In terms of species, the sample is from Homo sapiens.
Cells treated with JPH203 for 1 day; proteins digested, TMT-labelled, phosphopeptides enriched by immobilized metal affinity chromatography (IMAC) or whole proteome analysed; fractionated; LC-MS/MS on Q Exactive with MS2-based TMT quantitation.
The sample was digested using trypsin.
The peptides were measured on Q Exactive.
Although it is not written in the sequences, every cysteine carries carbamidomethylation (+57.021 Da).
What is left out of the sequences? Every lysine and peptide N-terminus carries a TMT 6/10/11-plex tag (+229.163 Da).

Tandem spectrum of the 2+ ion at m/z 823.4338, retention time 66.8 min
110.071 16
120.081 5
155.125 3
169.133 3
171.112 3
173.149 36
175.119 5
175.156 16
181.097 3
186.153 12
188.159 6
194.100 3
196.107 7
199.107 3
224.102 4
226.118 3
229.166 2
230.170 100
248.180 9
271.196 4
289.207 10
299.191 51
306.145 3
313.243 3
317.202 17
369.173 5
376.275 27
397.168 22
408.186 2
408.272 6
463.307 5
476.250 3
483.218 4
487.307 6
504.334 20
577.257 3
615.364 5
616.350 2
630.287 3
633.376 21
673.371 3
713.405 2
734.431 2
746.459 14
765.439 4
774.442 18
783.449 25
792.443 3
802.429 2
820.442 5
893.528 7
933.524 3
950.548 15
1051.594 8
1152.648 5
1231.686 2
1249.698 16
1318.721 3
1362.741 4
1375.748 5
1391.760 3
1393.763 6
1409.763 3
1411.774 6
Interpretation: S[Phospho]PTTGFIEQK 99%
Modifications: phosphorylation on S1; Chemical formula: C65[13C]8H119N14[15N]2O24P; Calculated mass: 1644.8530 Da; Mass error: +0.0 ppm; Matched intensity: 50%; Protein: Protein FAM83H (FAM83H, Q6ZRV2); Taxon: Homo sapiens; Cleavage: one end was not made by the enzyme; Stretches of unproven order: none
Fragment annotation: 230.170: whole tag; 376.275: y1; 397.168: b1; 633.376: y3; 504.334: y2; 774.442: p-H3PO4++; 1249.698: y9; 950.548: y6; 746.459: y4; 1051.594: y7; 893.528: y5; 487.307: y2-NH3; 369.173: a1; 1152.648: y8; 615.364: y3-H2O; 120.081: Imm-F; 577.257: b3-H2O; 933.524: y6-NH3; 306.145: int(TGF); 1231.686: y9-H2O; 802.429: b6-H3PO4; 616.350: y3-NH3